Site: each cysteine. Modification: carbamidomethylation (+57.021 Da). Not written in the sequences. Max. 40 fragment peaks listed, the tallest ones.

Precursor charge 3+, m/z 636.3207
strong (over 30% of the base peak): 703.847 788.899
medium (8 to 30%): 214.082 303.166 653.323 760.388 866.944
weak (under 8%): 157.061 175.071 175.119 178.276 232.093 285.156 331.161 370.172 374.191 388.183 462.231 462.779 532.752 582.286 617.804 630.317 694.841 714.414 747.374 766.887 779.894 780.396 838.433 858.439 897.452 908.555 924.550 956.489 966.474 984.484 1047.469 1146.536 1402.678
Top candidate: SSGVGLTAAVTTDRETGER - 99%
Modified residues: none | Monoisotopic mass: 1905.9392 Da | Matched intensity: 91% | Bonds covered: 12 of 18 | Organism: Saccharomyces cerevisiae | Observed mass: 1905.940 Da
Matched peaks: 157.061 -> b2-18; 175.071 -> b2; 175.119 -> y1; 214.082 -> b3-18; 232.093 -> b3; 303.166 -> a4; 331.161 -> b4; 370.172 -> b5-18; 374.191 -> y6^2; 388.183 -> b5; 462.231 -> y4; 532.752 -> y9^2; 582.286 -> y10^2; 617.804 -> y11^2; 630.317 -> prec-18^3; 653.323 -> y12^2; 694.841 -> y13-18^2; 703.847 -> y13^2; 747.374 -> y6; 760.388 -> y14^2; 779.894 -> y15-18^2; 780.396 -> y15-18^2 13C; 788.899 -> y15^2; 838.433 -> y16^2; 858.439 -> y17-17^2; 866.944 -> y17^2; 1047.469 -> y9-17; 1146.536 -> y10-17

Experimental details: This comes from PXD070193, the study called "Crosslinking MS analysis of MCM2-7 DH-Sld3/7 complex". This sample is of Saccharomyces cerevisiae origin. The peptides come from proteins digested with trypsin. Instrument: Orbitrap Fusion Lumos.